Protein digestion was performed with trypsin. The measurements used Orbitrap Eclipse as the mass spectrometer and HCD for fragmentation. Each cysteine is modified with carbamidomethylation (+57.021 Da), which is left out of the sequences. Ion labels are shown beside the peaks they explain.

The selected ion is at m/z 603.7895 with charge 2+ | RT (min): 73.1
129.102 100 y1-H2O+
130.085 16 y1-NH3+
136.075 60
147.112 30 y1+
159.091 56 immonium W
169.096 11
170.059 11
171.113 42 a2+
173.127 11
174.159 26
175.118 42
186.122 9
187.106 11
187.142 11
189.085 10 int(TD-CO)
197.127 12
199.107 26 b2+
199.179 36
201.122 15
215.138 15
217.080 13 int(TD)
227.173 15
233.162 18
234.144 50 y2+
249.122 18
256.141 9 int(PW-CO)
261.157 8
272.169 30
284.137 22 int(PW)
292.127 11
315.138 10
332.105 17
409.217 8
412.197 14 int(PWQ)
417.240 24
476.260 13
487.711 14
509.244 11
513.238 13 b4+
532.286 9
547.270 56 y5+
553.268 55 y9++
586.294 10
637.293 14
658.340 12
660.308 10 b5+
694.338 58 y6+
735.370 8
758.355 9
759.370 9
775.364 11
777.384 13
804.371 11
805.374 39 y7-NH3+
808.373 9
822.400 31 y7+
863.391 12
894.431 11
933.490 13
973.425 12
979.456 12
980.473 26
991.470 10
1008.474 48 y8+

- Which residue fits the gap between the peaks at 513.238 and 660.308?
  Observed difference: 147.070. Matching residue: phenylalanine (F). Residue mass: 147.068.

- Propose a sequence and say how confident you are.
  TPWQFPTDSK (99%)

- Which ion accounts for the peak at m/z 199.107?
  It is b2+ at m/z 199.107: the first 2 residues (TP), charge 1+.